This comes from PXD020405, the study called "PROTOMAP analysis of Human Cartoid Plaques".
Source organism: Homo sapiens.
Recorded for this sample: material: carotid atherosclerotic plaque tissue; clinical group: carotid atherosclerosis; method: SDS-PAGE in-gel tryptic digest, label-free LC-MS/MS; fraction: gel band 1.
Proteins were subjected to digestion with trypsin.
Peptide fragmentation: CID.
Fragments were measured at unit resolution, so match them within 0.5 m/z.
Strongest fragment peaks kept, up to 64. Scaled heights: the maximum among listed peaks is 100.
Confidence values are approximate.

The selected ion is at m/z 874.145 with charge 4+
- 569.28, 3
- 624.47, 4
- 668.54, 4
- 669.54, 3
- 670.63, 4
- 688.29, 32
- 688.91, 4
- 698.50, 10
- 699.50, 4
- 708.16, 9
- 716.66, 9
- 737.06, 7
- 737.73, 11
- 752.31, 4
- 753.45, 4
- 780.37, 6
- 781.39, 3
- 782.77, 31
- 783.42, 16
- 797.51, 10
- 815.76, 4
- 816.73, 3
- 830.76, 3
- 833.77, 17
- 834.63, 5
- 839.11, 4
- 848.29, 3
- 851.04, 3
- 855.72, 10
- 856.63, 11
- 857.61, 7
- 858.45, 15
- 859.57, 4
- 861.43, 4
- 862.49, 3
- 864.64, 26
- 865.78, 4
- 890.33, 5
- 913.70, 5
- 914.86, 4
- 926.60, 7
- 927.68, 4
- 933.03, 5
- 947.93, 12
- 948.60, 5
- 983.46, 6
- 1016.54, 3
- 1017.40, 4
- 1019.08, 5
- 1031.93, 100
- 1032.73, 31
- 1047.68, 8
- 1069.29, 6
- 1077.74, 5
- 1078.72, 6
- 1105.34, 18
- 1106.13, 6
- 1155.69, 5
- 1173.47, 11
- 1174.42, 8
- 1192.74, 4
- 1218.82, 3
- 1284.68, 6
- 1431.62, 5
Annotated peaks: none
Peptide: no peptide assigned
Observed mass: 3492.551 Da